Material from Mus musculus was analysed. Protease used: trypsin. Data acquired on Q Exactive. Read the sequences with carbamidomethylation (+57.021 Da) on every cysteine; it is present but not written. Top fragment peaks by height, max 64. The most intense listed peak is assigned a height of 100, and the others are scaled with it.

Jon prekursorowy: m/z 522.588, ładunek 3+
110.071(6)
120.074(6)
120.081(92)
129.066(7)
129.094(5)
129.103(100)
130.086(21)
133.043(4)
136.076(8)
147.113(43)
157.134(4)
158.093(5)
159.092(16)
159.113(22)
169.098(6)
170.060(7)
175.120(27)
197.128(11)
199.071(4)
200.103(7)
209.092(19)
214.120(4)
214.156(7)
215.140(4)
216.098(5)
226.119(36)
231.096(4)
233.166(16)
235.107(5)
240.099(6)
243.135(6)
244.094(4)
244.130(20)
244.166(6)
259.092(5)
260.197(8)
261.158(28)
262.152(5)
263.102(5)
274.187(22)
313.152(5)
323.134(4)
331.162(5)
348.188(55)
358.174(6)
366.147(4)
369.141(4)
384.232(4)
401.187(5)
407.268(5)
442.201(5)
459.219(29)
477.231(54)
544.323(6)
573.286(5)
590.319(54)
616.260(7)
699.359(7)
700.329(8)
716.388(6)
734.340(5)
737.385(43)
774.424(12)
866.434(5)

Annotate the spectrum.
| m/z | ion |
|---|---|
| 120.081 | imm(F) |
| 129.103 | y1-H2O+ |
| 130.086 | y1-NH3+ |
| 147.113 | y1+ |
| 214.120 | b2+ |
| 215.140 | internal LE-CO |
| 216.098 | internal NE-CO |
| 243.135 | internal LE |
| 244.094 | internal NE |
| 244.130 | y2-NH3+ |
| 259.092 | internal EE |
| 261.158 | y2+ |
| 331.162 | y3-NH3+ |
| 348.188 | y3+ |
| 358.174 | internal NKD |
| 459.219 | y4-H2O+ |
| 477.231 | y4+ |
| 573.286 | y5-NH3+ |
| 590.319 | y5+ |
| 700.329 | b6+ |
| 737.385 | y6+ |
| 866.434 | y7+ |

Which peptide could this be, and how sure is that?
VNKDNEEFLESNK (prob. 99%)

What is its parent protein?
Ceruloplasmin (Cp, Q61147), residues 940 to 952.